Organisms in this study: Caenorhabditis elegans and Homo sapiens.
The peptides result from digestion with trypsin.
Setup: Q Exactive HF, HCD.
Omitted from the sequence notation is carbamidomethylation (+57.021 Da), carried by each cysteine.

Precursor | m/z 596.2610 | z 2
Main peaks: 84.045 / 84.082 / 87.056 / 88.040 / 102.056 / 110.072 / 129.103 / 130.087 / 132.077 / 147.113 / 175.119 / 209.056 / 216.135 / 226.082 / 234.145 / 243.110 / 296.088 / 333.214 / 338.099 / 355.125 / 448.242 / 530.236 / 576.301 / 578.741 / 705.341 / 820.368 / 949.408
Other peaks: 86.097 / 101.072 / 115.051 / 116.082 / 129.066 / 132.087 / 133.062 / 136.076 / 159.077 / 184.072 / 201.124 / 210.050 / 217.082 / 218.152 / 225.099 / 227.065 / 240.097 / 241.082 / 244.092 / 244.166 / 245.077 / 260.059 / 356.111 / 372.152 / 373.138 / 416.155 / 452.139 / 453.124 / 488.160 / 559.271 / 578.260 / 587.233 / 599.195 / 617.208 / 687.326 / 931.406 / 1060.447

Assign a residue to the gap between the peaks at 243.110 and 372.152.
Taking the difference yields 129.042, in agreement with glutamate (E), residue mass 129.043.

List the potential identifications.
  NQEDEQDVSK | 99%

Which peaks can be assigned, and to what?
[(234.145, "y2"), (147.113, "y1"), (226.082, "b2-17"), (87.056, "a1"), (243.110, "b2"), (129.103, "y1-18"), (820.368, "y7"), (949.408, "y8"), (84.082, "Imm-K-17"), (88.040, "Imm-D"), (333.214, "y3"), (448.242, "y4"), (130.087, "y1-17"), (84.045, "Imm-E-18"), (576.301, "y5"), (530.236, "y9-18^2"), (102.056, "Imm-E"), (705.341, "y6"), (355.125, "b3-17"), (216.135, "y2-18"), (101.072, "Imm-Q"), (488.160, "internal DEQD"), (244.092, "internal QD"), (599.195, "b5-17"), (931.406, "y8-18"), (225.099, "b2-18"), (217.082, "internal ED-28"), (373.138, "internal QED"), (227.065, "internal ED-18"), (245.077, "internal ED"), (687.326, "y6-18"), (372.152, "b3"), (559.271, "y5-17"), (1060.447, "y9-17")]

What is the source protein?
DRIM domain-containing protein (utp-20, Q19545, Caenorhabditis elegans), residues 1697 to 1706.

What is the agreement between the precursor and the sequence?
The expected m/z is 596.2598, making the error +1.9 ppm.

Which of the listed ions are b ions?
b2 and b3.

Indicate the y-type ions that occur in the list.
y1, y2, y3, y4, y5, y6, y7 and y8.